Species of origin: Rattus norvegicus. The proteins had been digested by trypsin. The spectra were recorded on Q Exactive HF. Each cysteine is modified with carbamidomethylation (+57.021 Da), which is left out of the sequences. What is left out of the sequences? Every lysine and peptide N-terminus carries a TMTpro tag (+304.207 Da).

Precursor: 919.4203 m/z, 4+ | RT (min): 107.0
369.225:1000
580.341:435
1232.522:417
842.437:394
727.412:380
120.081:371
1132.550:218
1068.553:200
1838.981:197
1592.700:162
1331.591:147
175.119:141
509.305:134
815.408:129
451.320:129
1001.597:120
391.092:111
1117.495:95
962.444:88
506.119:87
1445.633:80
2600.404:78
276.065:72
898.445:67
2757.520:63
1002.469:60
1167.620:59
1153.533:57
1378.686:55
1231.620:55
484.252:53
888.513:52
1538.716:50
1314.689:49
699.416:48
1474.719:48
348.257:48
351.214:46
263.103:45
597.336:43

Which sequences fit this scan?
1. GFAFDCDDVNFTTDNLCFVGLM[Oxidation]SMIDPPR - very high

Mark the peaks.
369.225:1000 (y(3))
580.341:435 (b(3))
1232.522:417 (b(8))
842.437:394 (b(5))
727.412:380 (b(4))
120.081:371 (immonium F)
1132.550:218 (y(10))
1068.553:200 (y(10)-CH4SO)
1838.981:197 (none)
1592.700:162 (b(11))
1331.591:147 (b(9))
175.119:141 (y(1))
509.305:134 (b(2))
815.408:129 (y(7))
451.320:129 (none)
1001.597:120 (none)
391.092:111 (int(DCD))
1117.495:95 (b(7))
962.444:88 (y(8))
506.119:87 (int(DCDD))
1445.633:80 (b(10))
2600.404:78 (none)
276.065:72 (int(DC))
898.445:67 (y(8)-CH4SO)
2757.520:63 (none)
1002.469:60 (b(6))
1167.620:59 (y(11)-CH4SO)
1153.533:57 (none)
1378.686:55 (y(12))
1231.620:55 (y(11))
484.252:53 (y(4))
888.513:52 (none)
1538.716:50 (y(13))
1314.689:49 (y(12)-CH4SO)
699.416:48 (a(4))
1474.719:48 (y(13)-CH4SO)
348.257:48 (none)
351.214:46 (y(3)-H2O)
263.103:45 (int(FD))
597.336:43 (y(5))

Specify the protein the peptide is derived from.
Sodium/potassium-transporting ATPase subunit alpha-3 (Atp1a3, P06687), residues 558 to 586.